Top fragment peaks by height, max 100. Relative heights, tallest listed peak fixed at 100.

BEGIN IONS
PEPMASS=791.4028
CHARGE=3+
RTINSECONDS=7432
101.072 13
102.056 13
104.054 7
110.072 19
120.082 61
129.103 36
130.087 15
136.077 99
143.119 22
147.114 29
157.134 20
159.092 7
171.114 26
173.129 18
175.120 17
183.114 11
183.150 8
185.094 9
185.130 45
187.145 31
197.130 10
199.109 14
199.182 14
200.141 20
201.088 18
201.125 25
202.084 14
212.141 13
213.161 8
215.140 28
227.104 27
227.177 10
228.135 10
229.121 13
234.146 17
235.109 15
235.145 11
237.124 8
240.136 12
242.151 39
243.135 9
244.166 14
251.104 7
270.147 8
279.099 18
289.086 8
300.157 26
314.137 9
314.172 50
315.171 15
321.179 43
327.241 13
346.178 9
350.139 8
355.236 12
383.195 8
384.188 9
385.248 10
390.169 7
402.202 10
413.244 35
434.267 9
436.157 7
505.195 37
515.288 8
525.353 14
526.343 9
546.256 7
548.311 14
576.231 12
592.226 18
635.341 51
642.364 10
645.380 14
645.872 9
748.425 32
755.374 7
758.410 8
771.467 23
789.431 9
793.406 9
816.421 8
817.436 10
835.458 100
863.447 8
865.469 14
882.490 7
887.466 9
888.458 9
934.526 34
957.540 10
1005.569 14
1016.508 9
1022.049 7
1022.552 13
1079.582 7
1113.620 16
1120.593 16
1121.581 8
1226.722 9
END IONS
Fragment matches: immonium E 102.056 | y1-H2O+ 129.103 | y1-NH3+ 130.087 | immonium Y 136.077 | y1+ 147.114 | a2+ 157.134 | b2+ 185.130 | y2+ 234.146 | int AEV 300.157 | int SPE 314.137 | b3+ 314.172 | int LSN 315.171 | y3+ 321.179 | int YDA 350.139 | a4+ 385.248 | int PEY 390.169 | int SLSN 402.202 | b4+ 413.244 | y4+ 434.267 | int PEYD 505.195 | y5+ 548.311 | int PEYDA 576.231 | y6+ 635.341 | y7+ 748.425 | y14++ 755.374 | b7-H2O+ 758.410 | y8-H2O+ 817.436 | y8+ 835.458 | b8+ 863.447 | y9+ 934.526 | y10+ 1005.569 | y11+ 1120.593
Call: IAEVLSYSPEYDAVSLSNISSK 99%
Theoretical neutral mass: 2371.1795 Da
Matched intensity: 47%
Backbone bonds with an ion: 15 of 21
Species: Candida albicans
Measured neutral mass: 2371.187 Da

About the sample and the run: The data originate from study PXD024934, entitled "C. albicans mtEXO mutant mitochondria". Taxonomy: Candida albicans. Experimental condition: material: isolated mitochondria; extract: FASP trypsin digest. Enzyme: trypsin. The spectra come from LTQ Orbitrap Elite, and fragmentation was by HCD.